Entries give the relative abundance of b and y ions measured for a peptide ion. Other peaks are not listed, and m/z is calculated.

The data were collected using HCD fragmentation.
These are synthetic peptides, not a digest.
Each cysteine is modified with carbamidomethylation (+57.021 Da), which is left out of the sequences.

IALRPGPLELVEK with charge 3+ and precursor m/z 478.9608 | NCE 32
147.113	110 y1
185.128	100 b2
276.155	150 y2
353.224	20 b7(2+)
375.224	70 y3
454.314	10 b4
474.287	70 b9(2+)
488.308	80 y4
491.284	20 y9(2+)
569.335	30 y10(2+)
608.388	90 b6
617.350	60 y5
625.877	519 y11(2+)
661.396	999 y12(2+)
705.441	20 b7
730.435	20 y6
818.525	10 b8
947.567	150 b9
981.562	80 y9

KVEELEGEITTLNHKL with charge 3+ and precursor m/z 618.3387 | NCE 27
228.171	97 b2
260.197	139 y2
312.695	42 y5(2+)
357.213	125 b3
363.219	139 y6(2+)
364.695	42 b6(2+)
393.206	42 b7(2+)
413.743	361 y7(2+)
457.727	83 b8(2+)
470.285	222 y8(2+)
486.256	166 b4
511.299	236 y4
563.317	111 y10(2+)
564.793	180 b10(2+)
599.340	236 b5
624.383	291 y5
627.838	69 y11(2+)
684.380	111 y12(2+)
725.430	583 y6
728.383	222 b6
748.901	125 y13(2+)
785.404	222 b7
797.410	55 b14(2+)
813.423	444 y14(2+)
826.478	958 y7
862.957	264 y15(2+)
914.447	999 b8
939.562	180 y8
1027.531	305 b9
1125.626	69 y10
1128.578	83 b10
1254.669	42 y11

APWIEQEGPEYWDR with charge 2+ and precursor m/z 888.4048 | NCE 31
169.097	370 b2
175.119	280 y1
290.146	120 y2
355.176	999 b3
468.261	280 b4
476.225	180 y3
597.303	190 b5
639.289	210 y4
725.362	100 b6
768.331	20 y5
804.360	50 y12(2+)
852.886	300 y13(2+)
854.404	120 b7
865.384	290 y6
911.426	50 b8
922.405	949 y7
1051.448	420 y8
1137.521	20 b10
1179.506	480 y9
1300.584	20 b11
1308.549	929 y10
1421.633	460 y11
1607.713	190 y12

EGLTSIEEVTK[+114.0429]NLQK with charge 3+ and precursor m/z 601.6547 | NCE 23
147.113	90 y1
187.071	60 b2
275.171	40 y2
300.155	30 b3
372.722	50 y5(2+)
388.255	20 y3
423.246	130 y6(2+)
472.780	70 y7(2+)
537.301	60 y8(2+)
601.822	749 y9(2+)
658.364	400 y10(2+)
701.880	999 y11(2+)
744.436	50 y5
752.404	569 y12(2+)
808.946	80 y13(2+)
837.457	70 y14(2+)
845.484	130 y6
944.552	30 y7
1073.595	40 y8
1202.638	20 y9

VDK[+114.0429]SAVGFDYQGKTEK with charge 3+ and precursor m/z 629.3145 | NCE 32
147.113	430 y1
215.103	270 b2
276.155	100 y2
377.203	200 y3
427.224	300 y7(2+)
457.241	270 b3
484.738	160 y8(2+)
505.298	110 y4
558.272	380 y9(2+)
562.320	999 y5
586.783	519 y10(2+)
615.310	420 b5
636.317	410 y11(2+)
671.836	270 y12(2+)
690.378	579 y6
714.378	310 b6
715.352	699 y13(2+)
771.400	270 b7
836.420	270 y14(2+)
853.441	729 y7
893.934	350 y15(2+)
968.468	899 y8
1033.495	220 b9
1115.537	260 y9
1172.558	919 y10
1271.627	190 y11
1342.664	120 y12
1429.696	110 y13

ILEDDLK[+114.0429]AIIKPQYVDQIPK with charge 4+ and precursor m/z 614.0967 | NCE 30
147.113	240 y1
227.175	440 b2
244.166	679 y2
471.251	80 b7(2+)
485.308	80 y4
544.293	290 y9(2+)
585.677	170 y14(3+)
586.272	170 b5
600.335	150 y5
608.340	340 y10(2+)
623.372	170 y15(3+)
664.882	200 y11(2+)
700.056	100 y17(3+)
721.424	360 y12(2+)
737.407	280 b18(3+)
743.070	310 y18(3+)
756.943	999 y13(2+)
780.765	210 y19(3+)
878.012	250 y14(2+)
1012.531	90 b8
1049.581	90 y17(2+)
1087.578	340 y9

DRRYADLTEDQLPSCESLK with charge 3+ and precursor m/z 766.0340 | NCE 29
147.113	333 y1
260.197	133 y2
347.229	200 y3
389.186	932 b6(2+)
560.773	200 b9(2+)
618.286	999 b10(2+)
682.315	466 b11(2+)
738.857	799 b12(2+)
760.369	533 y13(2+)
777.364	67 b6
820.387	599 y7
830.900	67 b14(2+)
933.471	67 y8
975.437	200 b16(2+)
1018.953	200 b17(2+)
1061.530	266 y9
1075.495	133 b18(2+)

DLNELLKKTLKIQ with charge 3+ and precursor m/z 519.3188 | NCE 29
147.076	237 y1
229.118	169 b2
260.160	68 y2
343.161	17 b3
365.745	34 y6(2+)
388.255	17 y3
429.792	34 y7(2+)
472.204	34 b4
486.334	51 y8(2+)
501.340	34 y4
542.876	102 y9(2+)
585.288	17 b5
602.387	68 y5
607.398	152 y10(2+)
648.898	17 b11(2+)
664.419	999 y11(2+)
705.440	68 b12(2+)
720.961	34 y12(2+)
730.482	34 y6

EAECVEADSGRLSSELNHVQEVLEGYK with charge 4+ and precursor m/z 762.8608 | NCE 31
147.113	75 y1
201.087	125 b2
310.176	37 y2
330.130	50 b3
367.198	125 y3
496.240	50 y4
601.314	100 y10(2+)
609.324	37 y5
658.336	50 y11(2+)
686.692	37 y18(3+)
708.393	37 y6
714.878	25 y12(2+)
715.703	175 y19(3+)
754.045	175 y20(3+)
777.724	375 y21(3+)
820.738	999 y22(3+)
822.915	25 y14(2+)
837.435	50 y7
853.761	425 y23(3+)
866.431	37 y15(2+)
907.105	275 y24(3+)
950.119	100 y25(3+)
965.494	225 y8
1064.562	125 y9
1130.564	37 y20(2+)
1166.082	25 y21(2+)
1201.621	25 y10
1230.604	25 y22(2+)

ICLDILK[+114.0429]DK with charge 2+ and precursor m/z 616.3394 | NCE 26
147.113	30 y1
262.140	60 y2
274.122	639 b2
387.206	90 b3
502.233	140 b4
504.278	180 y3
559.797	330 y8(2+)
615.317	70 b5
617.362	270 y4
728.401	30 b6
730.446	160 y5
845.473	500 y6
958.557	999 y7
970.539	30 b7
1085.566	40 b8
1118.587	240 y8

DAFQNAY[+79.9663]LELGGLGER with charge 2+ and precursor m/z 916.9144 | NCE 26
175.119	120 y1
187.071	50 b2
304.162	30 y2
334.140	270 b3
361.183	370 y3
462.198	160 b4
474.267	130 y4
531.289	230 y5
576.241	140 b5
588.310	899 y6
647.278	280 b6
686.319	100 y12(2+)
701.394	589 y7
750.348	400 y13(2+)
823.882	350 y14(2+)
830.437	529 y8
890.308	220 b7
943.521	769 y9
1003.392	120 b8
1132.435	170 b9
1186.550	999 y10
1245.519	120 b10
1257.588	799 y11
1371.630	809 y12

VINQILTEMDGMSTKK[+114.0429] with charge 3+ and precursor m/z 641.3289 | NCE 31
213.160	539 b2
261.156	70 y1
327.203	130 b3
389.251	280 y2
455.261	430 b4
490.298	300 y3
568.345	390 b5
577.330	999 y4
621.279	140 y10(2+)
677.821	130 y11(2+)
708.371	240 y5
765.392	879 y6
855.413	100 y14(2+)
880.419	899 y7
911.520	90 b8
1011.460	509 y8
1140.502	270 y9
1241.550	519 y10
1354.634	340 y11
1467.718	100 y12

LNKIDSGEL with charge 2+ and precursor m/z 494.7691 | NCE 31
132.102	999 y1
228.134	170 b2
261.145	60 y2
356.229	150 b3
405.198	40 y4
429.222	120 b8(2+)
469.313	160 b4
584.340	130 b5
728.394	190 b7
761.404	410 y7
857.436	529 b8
875.447	509 y8